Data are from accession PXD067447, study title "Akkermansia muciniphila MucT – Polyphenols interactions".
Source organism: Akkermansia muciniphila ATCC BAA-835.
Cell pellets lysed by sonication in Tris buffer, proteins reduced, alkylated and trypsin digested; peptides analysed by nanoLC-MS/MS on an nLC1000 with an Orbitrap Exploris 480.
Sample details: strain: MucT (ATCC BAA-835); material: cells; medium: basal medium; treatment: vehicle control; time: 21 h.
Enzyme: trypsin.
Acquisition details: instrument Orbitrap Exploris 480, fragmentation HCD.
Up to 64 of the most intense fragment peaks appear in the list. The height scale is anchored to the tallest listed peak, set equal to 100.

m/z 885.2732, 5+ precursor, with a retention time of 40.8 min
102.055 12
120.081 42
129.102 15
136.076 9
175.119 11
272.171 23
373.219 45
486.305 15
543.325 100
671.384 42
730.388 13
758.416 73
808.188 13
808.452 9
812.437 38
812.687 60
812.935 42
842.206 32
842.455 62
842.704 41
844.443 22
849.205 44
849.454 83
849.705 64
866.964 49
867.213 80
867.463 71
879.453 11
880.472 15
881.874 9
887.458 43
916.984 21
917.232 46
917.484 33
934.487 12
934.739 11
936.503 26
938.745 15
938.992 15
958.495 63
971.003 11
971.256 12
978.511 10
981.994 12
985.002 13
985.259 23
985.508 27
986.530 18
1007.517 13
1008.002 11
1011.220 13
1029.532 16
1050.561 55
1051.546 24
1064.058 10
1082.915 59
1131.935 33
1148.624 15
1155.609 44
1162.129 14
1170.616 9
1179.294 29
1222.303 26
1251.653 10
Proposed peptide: AALQGSYIVRREDIDAIVEPVLMHRVVTNFAAESQGITPR
Confidence in the match: good, 90%
Mods: none
Molecular formula: C194H317N57O59S
Explained intensity: 45%
Labelled peaks:
102.055 12 Imm-E
120.081 42 Imm-F
129.102 15 ?
136.076 9 Imm-Y
175.119 11 y1
272.171 23 y2
373.219 45 y3
486.305 15 y4
543.325 100 y5
671.384 42 y6
730.388 13 b13^2
758.416 73 y7
808.188 13 ?
808.452 9 ?
812.437 38 ?
812.687 60 ?
812.935 42 ?
842.206 32 ?
842.455 62 ?
842.704 41 ?
844.443 22 b15^2
849.205 44 ?
849.454 83 ?
849.705 64 ?
866.964 49 ?
867.213 80 ?
867.463 71 ?
879.453 11 ?
880.472 15 ?
881.874 9 precursor-NH3^5
887.458 43 y8
916.984 21 ?
917.232 46 ?
917.484 33 ?
934.487 12 ?
934.739 11 ?
936.503 26 b17^2
938.745 15 ?
938.992 15 ?
958.495 63 y9
971.003 11 ?
971.256 12 ?
978.511 10 ?
981.994 12 ?
985.002 13 ?
985.259 23 ?
985.508 27 ?
986.530 18 ?
1007.517 13 y18^2
1008.002 11 ?
1011.220 13 b27^3
1029.532 16 y10
1050.561 55 b19^2
1051.546 24 ?
1064.058 10 y19^2
1082.915 59 b29^3
1131.935 33 b30^3
1148.624 15 b21^2
1155.609 44 b31^3
1162.129 14 y21^2
1170.616 9 ?
1179.294 29 b32^3
1222.303 26 b33^3
1251.653 10 ?